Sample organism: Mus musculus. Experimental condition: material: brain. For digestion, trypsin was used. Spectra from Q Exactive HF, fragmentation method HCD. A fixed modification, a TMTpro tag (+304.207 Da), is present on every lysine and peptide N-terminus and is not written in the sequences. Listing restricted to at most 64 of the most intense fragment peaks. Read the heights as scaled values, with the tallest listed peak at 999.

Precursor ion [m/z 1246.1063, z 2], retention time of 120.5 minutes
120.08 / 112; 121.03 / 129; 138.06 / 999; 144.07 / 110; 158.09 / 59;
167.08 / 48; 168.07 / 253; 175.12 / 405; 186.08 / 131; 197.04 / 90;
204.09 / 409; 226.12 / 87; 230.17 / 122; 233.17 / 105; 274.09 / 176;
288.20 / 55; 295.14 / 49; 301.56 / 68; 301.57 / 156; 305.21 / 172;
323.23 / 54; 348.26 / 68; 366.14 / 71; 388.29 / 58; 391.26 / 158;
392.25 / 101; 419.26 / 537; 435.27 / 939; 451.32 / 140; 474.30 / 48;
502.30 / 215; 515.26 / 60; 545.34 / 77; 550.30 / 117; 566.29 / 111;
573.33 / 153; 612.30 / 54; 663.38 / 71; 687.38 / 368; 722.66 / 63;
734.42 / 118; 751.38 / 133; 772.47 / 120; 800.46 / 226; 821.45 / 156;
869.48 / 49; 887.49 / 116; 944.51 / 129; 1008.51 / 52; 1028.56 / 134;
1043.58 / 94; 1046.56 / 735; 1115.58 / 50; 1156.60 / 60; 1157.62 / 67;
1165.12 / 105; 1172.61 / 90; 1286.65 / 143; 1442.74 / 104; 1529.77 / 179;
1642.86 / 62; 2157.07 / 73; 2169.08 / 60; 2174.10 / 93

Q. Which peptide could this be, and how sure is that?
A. NM(+15.99)ANLSGVNGS(+79.97)PQSALDFIR
Chance of being right: 99%
Lower-ranked matches: none close

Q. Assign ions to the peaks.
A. 120.08 = Imm-F; 158.09 = y1-NH3; 175.12 = y1; 226.12 = int PQ; 288.20 = y2; 305.21 = whole tag; 391.26 = a1; 419.26 = b1; 435.27 = y3; 502.30 = b2-CH4SO; 550.30 = y4; 566.29 = b2; 573.33 = b3-CH4SO; 612.30 = int PQSALD; 663.38 = y5; 687.38 = b4-CH4SO; 734.42 = y6; 751.38 = b4; 800.46 = b5-CH4SO; 821.45 = y7; 887.49 = b6-CH4SO; 944.51 = b7-CH4SO; 1008.51 = b7; 1028.56 = y9-H2O; 1043.58 = b8-CH4SO; 1046.56 = y9; 1115.58 = y10-H3PO4; 1157.62 = b9-CH4SO; 1172.61 = y11-H3PO4; 1286.65 = y12-H3PO4; 1442.74 = y14-H3PO4; 1529.77 = y15-H3PO4; 1642.86 = y16-H3PO4

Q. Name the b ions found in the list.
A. b1, b2, b4 and b7.